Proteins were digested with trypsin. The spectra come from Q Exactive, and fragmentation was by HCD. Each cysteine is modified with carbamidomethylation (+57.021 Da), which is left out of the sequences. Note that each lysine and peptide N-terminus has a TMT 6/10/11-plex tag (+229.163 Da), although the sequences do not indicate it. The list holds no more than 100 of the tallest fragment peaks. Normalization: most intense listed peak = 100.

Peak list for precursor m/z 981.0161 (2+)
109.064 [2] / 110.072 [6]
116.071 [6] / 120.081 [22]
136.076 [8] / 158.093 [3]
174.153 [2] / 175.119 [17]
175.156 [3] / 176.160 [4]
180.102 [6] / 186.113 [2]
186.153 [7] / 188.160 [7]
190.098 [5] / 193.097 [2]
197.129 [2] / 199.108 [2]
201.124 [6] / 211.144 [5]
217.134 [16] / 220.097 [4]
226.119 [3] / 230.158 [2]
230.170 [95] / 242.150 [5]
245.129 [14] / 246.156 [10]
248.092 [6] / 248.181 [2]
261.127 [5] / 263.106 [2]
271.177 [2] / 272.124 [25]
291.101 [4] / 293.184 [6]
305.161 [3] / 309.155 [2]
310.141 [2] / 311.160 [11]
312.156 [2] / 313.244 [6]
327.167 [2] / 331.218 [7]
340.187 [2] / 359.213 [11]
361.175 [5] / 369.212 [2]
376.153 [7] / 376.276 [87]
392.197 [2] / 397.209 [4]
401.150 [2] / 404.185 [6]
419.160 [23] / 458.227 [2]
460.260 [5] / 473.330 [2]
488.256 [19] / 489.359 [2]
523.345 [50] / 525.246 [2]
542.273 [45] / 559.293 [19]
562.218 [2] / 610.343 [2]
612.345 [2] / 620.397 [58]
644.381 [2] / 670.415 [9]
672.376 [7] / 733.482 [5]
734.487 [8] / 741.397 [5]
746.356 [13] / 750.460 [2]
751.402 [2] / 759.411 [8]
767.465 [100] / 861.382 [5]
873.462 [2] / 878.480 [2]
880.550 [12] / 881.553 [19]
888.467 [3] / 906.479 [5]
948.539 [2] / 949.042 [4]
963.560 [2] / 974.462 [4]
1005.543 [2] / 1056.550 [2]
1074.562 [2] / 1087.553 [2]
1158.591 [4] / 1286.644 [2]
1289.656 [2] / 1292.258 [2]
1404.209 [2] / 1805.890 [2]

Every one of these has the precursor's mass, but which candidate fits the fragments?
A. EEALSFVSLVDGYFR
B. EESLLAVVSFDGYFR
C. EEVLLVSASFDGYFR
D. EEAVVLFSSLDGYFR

A (EEALSFVSLVDGYFR).

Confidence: firm, 99%
Identified fragments: whole tag 230.170 | y4 542.273 | internal VDG 272.124 | immonium F 120.081 | b2 488.256 | b3 559.293 | y1 175.119 | b1 359.213 | b5 759.411 | immonium Y 136.076 | b4 672.376 | a1 331.218 | b6 906.479 | b5-H2O 741.397 | a2 460.260 | y2-NH3 305.161 | b6-H2O 888.467 | y1-NH3 158.093 | b8-H2O 1074.562 | a4 644.381 | y4-NH3 525.246 | b7 1005.543 | a6 878.480 | y11 1289.656